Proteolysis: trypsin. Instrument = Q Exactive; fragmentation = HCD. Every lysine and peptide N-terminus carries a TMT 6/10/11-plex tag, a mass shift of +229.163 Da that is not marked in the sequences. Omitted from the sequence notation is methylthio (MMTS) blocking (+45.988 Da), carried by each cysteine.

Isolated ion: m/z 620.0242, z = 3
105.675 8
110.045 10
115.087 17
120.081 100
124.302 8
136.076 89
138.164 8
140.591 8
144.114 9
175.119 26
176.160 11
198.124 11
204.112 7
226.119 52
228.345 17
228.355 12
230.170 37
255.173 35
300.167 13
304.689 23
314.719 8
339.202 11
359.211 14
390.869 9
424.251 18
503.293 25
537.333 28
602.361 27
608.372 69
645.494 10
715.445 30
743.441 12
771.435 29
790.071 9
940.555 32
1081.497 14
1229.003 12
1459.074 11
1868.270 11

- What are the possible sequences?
  HGIAYFPQIVSVAAR
Confidence: 0.99

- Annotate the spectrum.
  imm F at 120.08; imm Y at 136.08; y1 at 175.12; internal PQ-CO at 198.12; internal PQ at 226.12; tag ion at 230.17; y3-NH3 at 300.17; b4++ at 304.69; internal PQI at 339.20; b2 at 424.25; y5 at 503.29; b3 at 537.33; y6 at 602.36; b4 at 608.37; y7 at 715.45; a5 at 743.44; b5 at 771.44; y9 at 940.56

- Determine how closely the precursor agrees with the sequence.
  Theoretical m/z 620.0227; mass error +2.4 ppm.

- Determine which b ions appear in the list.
  b2, b3, b4 and b5.

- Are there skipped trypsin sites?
  No missed cleavages.